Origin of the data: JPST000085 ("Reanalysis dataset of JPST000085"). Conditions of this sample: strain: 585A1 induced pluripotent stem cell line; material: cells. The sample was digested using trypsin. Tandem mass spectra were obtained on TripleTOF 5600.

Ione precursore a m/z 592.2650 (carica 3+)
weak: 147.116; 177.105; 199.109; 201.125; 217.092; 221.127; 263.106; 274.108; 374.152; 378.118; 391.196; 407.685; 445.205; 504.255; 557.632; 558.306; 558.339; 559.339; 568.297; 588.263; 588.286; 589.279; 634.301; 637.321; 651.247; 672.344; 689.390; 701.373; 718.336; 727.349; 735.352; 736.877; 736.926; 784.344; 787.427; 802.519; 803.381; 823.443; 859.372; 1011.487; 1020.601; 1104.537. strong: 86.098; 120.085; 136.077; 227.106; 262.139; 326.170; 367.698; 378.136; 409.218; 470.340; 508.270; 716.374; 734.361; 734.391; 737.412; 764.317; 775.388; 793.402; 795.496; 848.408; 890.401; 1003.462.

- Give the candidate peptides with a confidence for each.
  FDDLSGEYNPEVFDK - 0.99

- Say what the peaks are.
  {"734.361": "y6", "136.077": "imm Y", "848.408": "y7", "367.698": "y6^2", "508.270": "y4", "86.098": "imm L/I", "764.317": "b7", "262.139": "y2", "409.218": "y3", "716.374": "y6-H2O", "326.170": "int. PEV", "378.136": "b3", "263.106": "b2", "1011.487": "y8", "637.321": "y5", "391.196": "y3-H2O", "147.116": "y1"}